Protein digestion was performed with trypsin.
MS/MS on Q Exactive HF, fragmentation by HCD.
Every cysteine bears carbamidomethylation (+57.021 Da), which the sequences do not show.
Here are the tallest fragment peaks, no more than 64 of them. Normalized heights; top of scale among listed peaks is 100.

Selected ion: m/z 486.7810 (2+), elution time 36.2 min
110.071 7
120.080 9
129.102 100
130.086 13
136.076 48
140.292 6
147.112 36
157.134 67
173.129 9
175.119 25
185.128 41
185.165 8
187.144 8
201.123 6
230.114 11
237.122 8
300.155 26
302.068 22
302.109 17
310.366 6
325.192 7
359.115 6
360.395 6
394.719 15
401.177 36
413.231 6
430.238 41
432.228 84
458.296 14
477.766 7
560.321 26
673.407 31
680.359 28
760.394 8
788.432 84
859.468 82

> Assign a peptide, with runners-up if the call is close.
* IADLKPGMK, firm

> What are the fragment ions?
129.102 [y1-H2O] | 432.228 [y4] | 788.432 [y7] | 859.468 [y8] | 157.134 [a2] | 185.128 [b2] | 430.238 [y8++] | 147.112 [y1] | 673.407 [y6] | 560.321 [y5] | 300.155 [b3] | 394.719 [y7++] | 130.086 [y1-NH3]

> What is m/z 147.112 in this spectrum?
m/z 147.112 corresponds to y1, i.e. the last residue (K), charge 1+.

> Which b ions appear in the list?
b2 and b3.